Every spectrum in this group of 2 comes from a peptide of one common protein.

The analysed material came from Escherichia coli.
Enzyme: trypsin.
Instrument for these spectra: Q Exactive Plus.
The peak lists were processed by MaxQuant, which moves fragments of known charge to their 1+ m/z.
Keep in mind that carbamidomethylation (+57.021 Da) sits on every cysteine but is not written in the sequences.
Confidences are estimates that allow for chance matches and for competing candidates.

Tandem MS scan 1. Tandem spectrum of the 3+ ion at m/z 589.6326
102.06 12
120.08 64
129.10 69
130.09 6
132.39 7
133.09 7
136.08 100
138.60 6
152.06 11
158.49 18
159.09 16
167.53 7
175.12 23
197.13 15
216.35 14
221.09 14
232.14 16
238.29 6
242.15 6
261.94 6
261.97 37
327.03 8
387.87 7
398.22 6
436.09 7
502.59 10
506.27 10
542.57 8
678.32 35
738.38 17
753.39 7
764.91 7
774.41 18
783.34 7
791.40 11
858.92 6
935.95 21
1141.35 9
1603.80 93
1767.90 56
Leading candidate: YGASVRQDVLGDLMSR [very high, 99%]
Fragment annotation: 175.12 = y(1); 506.27 = y(4); 678.32 = y(6); 791.40 = y(7); 738.38 = y(13)^2; 1603.80 = y(15); 221.09 = b(2); 136.08 = immonium Y

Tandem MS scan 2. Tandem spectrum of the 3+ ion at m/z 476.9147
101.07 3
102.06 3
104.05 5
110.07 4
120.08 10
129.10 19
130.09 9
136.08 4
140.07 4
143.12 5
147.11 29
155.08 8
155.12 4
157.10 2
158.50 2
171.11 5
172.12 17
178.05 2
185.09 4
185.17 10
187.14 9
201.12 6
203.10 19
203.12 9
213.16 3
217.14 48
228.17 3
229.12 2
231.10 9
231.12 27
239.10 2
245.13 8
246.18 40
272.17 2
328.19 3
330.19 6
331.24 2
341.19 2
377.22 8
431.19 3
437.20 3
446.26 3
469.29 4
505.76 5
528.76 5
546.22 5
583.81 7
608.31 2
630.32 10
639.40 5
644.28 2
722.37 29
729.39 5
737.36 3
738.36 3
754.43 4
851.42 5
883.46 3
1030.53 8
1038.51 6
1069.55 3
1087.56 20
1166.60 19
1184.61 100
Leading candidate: MIPGFEDGIKGHK [very high, 99%]
Fragment annotation: 147.11 = y(1); 341.19 = y(3); 469.29 = y(4); 639.40 = y(6); 754.43 = y(7); 1030.53 = y(9); 1087.56 = y(10); 1184.61 = y(11); 245.13 = b(2); 129.10 = y(1)-H2O; 130.09 = y(1)-NH3; 1069.55 = y(10)-H2O; 1166.60 = y(11)-H2O; 583.81 = y(11)-H2O^2; 217.14 = a(2); 143.12 = internal-GI-CO; 155.08 = internal-PG; 171.11 = internal-GI; 431.19 = internal-PGFE; 546.22 = internal-PGFED; 102.06 = immonium E; 104.05 = immonium M; 110.07 = immonium H; 120.08 = immonium F

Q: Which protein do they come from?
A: Trigger factor (tig, P0A851).

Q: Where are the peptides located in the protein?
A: YGASVRQDVLGDLMSR (58-73), MIPGFEDGIKGHK (194-206).

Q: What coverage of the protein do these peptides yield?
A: 29 of the 432 residues, or 7%.